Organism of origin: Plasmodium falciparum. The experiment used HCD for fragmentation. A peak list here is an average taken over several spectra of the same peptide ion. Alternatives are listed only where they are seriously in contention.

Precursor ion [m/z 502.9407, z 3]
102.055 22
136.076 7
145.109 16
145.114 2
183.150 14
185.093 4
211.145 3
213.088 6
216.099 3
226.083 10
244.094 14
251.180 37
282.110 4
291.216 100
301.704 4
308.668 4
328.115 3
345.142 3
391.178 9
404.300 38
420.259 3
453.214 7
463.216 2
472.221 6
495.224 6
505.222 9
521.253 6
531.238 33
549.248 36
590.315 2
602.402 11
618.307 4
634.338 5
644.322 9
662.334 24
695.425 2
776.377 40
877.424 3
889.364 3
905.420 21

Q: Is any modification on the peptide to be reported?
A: Modified: yes (an iTRAQ 4-plex tag on the N-terminus and an iTRAQ 4-plex tag on K11).

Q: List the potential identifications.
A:
#1 (itraq4)-MDGTLNETPIK(itraq4) (99%)

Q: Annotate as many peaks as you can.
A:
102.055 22 immonium E
136.076 7 unassigned
145.109 16 intact tag
145.114 2 unassigned
183.150 14 int PI-CO
185.093 4 unassigned
211.145 3 int PI
213.088 6 unassigned
216.099 3 int NE-CO
226.083 10 int NE-H2O
244.094 14 int NE
251.180 37 y3²⁺
282.110 4 unassigned
291.216 100 y1
301.704 4 y4²⁺
308.668 4 unassigned
328.115 3 unassigned
345.142 3 int NET
391.178 9 b2
404.300 38 y2
420.259 3 unassigned
453.214 7 unassigned
463.216 2 unassigned
472.221 6 unassigned
495.224 6 unassigned
505.222 9 unassigned
521.253 6 a4
531.238 33 b4-H2O
549.248 36 b4
590.315 2 unassigned
602.402 11 y4
618.307 4 unassigned
634.338 5 a5
644.322 9 b5-H2O
662.334 24 b5
695.425 2 unassigned
776.377 40 b6
877.424 3 a7
889.364 3 unassigned
905.420 21 b7

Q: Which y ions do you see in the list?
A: y1, y2, y3 and y4.

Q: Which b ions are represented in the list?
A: b2, b4, b5, b6 and b7.

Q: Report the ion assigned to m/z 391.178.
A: m/z 391.178 is b2: the first 2 residues (MD), charge 1+.